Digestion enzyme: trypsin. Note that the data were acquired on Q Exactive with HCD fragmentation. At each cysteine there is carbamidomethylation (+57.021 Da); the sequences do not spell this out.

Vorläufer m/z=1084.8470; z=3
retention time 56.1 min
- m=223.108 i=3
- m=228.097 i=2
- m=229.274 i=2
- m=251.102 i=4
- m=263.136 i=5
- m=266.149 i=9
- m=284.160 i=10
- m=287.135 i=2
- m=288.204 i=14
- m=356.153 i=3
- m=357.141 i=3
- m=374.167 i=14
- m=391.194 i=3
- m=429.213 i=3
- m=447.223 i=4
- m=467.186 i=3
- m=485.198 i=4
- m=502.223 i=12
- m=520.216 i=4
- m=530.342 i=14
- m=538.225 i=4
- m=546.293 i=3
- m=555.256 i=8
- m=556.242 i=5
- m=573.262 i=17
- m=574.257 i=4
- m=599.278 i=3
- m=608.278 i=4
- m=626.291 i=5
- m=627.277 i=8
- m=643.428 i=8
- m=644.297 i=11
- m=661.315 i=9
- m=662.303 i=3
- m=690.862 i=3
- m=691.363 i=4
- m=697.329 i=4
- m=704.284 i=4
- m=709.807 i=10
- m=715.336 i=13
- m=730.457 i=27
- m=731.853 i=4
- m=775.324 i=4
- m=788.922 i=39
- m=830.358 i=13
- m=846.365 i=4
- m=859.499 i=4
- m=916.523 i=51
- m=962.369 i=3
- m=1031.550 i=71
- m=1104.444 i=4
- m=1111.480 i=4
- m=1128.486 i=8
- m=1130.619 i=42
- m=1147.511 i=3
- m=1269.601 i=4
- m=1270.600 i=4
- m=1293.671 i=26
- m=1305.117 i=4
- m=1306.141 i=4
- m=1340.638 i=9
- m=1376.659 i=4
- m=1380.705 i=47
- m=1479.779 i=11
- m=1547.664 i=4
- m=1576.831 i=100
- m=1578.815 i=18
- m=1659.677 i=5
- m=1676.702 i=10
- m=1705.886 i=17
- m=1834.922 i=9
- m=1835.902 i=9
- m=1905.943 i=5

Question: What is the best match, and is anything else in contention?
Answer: STGQQAAADGSTASNAEEPVSYVDGESLK[+114.0429]LR, high

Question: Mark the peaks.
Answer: 223.108 internal SY-CO | 228.097 b3-H2O | 251.102 internal SY | 266.149 internal PVS-H2O | 284.160 internal PVS | 287.135 internal TGQ | 288.204 y2 | 356.153 b4-H2O | 357.141 b4-NH3 | 374.167 b4 | 447.223 internal PVSY | 485.198 b5-NH3 | 502.223 b5 | 530.342 y3 | 546.293 internal PVSYV | 555.256 b6-H2O | 556.242 b6-NH3 | 573.262 b6 | 626.291 b7-H2O | 627.277 b7-NH3 | 643.428 y4 | 644.297 b7 | 661.315 internal PVSYVD | 690.862 y11²⁺ | 691.363 y11²⁺ isotope | 697.329 b8-H2O | 715.336 b8 | 730.457 y5 | 788.922 y13²⁺ | 830.358 b9 | 859.499 y6 | 916.523 y7 | 1031.550 y8 | 1128.486 b13-H2O | 1130.619 y9 | 1269.601 y23²⁺ | 1293.671 y10 | 1305.117 y24²⁺ | 1340.638 y25²⁺ | 1380.705 y11 | 1479.779 y12 | 1547.664 b17 | 1576.831 y13 | 1659.677 b18-NH3 | 1676.702 b18 | 1705.886 y14 | 1834.922 y15 | 1905.943 y16

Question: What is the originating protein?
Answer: MORC family CW-type zinc finger protein 3 (Morc3, F7BJB9), residues 866 to 896.

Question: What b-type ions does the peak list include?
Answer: b4, b5, b6, b7, b8, b9, b17 and b18.

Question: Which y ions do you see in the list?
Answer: y2, y3, y4, y5, y6, y7, y8, y9, y10, y11, y12, y13, y14, y15, y16, y23, y24 and y25.

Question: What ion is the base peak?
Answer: m/z 1576.831 is identified as y13, representing the last 13 residues (PVSYVDGESLKLR), charge 1+.